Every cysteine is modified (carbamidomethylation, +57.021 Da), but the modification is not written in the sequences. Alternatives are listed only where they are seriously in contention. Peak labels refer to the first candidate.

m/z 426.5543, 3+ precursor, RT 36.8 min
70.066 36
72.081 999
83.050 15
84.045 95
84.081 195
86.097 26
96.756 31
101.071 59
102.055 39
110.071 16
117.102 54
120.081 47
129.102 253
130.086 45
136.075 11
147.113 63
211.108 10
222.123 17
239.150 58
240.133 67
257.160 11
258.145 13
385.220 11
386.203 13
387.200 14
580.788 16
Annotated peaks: 147.113 = y1, 129.102 = y1-H2O, 130.086 = y1-NH3, 257.160 = y2-H2O, 258.145 = y2-NH3, 385.220 = y3-H2O, 386.203 = y3-NH3, 580.788 = y9-H2O(2+), 211.108 = b2-NH3, 72.081 = imm. V, 84.045 = imm. E-H2O, 84.081 = imm. K-NH3, 101.071 = imm. Q, 102.055 = imm. E, 120.081 = imm. F
Top candidate: VQKFDEQQQK
How sure: toss-up

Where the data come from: Sample source (organism): Trichoplax sp. H2. Sample details: material: whole animals. Proteins were digested with trypsin. These are HCD spectra acquired on Q Exactive.